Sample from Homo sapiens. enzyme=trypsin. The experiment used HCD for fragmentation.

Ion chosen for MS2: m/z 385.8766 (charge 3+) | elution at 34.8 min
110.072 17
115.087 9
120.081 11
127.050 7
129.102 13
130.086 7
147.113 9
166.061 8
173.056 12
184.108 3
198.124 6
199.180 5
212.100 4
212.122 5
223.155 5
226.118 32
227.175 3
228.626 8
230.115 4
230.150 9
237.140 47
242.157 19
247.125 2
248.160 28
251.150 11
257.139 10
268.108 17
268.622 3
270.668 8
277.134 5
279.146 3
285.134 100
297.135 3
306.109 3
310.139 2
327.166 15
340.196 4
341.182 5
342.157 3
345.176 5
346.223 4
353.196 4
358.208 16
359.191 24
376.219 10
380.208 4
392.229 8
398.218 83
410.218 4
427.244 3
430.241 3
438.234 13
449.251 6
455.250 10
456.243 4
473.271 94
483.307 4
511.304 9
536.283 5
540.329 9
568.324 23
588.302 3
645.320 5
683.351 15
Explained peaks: 110.072: H immonium, 120.081: F immonium, 129.102: y1-18, 130.086: y1-17, 147.113: y1, 173.056: int GD, 198.124: int PQ-28, 199.180: int LL-28, 223.155: int HL-28, 226.118: int PQ, 227.175: int LL, 228.626: y4-17^2, 230.115: int QT, 230.150: y2-18, 237.140: y4^2, 248.160: y2, 251.150: int HL, 257.139: a2, 285.134: b2, 327.166: int PQT, 358.208: y3-18, 359.191: y3-17, 376.219: y3, 398.218: b3, 427.244: y8-18^2, 456.243: y4-17, 473.271: y4, 483.307: a4, 511.304: b4, 540.329: a5, 568.324: b5, 588.302: y5, 645.320: y6, 683.351: b6
Best match: FHLLGDPQTK 0.99
Molecular formula: C53H82N14O15
Calculated mass: 1154.6084 Da
Error: -0.4 ppm
Backbone bonds with an ion: 8 of 9
Protein match: Sialic acid-binding Ig-like lectin 7 (SIGLEC7, Q9Y286)
Residues: 95-104
Measured neutral mass: 1154.608 Da